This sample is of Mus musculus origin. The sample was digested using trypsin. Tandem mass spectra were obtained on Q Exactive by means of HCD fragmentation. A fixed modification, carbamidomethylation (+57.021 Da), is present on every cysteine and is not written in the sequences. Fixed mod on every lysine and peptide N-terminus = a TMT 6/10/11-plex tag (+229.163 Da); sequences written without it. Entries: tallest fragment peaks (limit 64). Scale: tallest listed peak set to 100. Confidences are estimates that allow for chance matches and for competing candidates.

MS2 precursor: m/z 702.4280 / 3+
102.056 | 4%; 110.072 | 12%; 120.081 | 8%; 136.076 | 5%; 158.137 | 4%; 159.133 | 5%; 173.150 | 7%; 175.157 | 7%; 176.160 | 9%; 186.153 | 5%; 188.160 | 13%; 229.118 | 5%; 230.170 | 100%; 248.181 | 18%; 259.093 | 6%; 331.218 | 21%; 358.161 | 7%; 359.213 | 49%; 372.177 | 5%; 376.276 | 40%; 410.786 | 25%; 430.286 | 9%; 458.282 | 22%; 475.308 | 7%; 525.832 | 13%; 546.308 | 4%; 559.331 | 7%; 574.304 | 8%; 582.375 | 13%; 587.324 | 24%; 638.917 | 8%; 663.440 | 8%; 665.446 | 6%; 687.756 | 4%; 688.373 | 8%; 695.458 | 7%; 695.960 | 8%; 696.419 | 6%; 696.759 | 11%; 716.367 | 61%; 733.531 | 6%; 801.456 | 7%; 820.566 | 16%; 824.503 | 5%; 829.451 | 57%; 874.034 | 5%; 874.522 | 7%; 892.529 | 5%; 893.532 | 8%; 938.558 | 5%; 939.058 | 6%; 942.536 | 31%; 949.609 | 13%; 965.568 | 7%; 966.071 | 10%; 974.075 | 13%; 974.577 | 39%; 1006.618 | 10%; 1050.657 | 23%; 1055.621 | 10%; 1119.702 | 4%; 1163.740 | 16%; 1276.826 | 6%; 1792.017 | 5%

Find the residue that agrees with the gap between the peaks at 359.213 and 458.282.
The gap is 99.069, which matches valine (V), residue mass 99.068.

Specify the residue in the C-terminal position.
It is lysine (K).

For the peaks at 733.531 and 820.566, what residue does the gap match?
A residue mass of 87.032, that of serine (S), matches the observed gap of 87.035.

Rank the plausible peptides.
{"EVEELILTESKK": "99%"}

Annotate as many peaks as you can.
E immonium = 102.056 | internal VE = 229.118 | tag ion = 230.170 | internal EE = 259.093 | a1 = 331.218 | internal VEE = 358.161 | b1 = 359.213 | internal EEL = 372.177 | y1 = 376.276 | y3++ = 410.786 | a2 = 430.286 | b2 = 458.282 | y4++ = 475.308 | y5++ = 525.832 | a3 = 559.331 | y6++ = 582.375 | b3 = 587.324 | y7++ = 638.917 | a4 = 688.373 | y8++ = 695.458 | y8++ isotope = 695.960 | prec-H2O+++ = 696.419 | prec-NH3+++ = 696.759 | b4 = 716.367 | y2 = 733.531 | a5 = 801.456 | y3 = 820.566 | y10++ = 824.503 | b5 = 829.451 | y11++ = 874.034 | b6 = 942.536 | y4 = 949.609 | y5 = 1050.657 | b7 = 1055.621 | y6 = 1163.740 | y7 = 1276.826

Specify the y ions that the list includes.
y1, y2, y3, y4, y5, y6, y7, y8, y10 and y11.

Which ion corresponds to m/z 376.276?
That's y1 at m/z 376.276, in other words the last residue (K), charge 1+.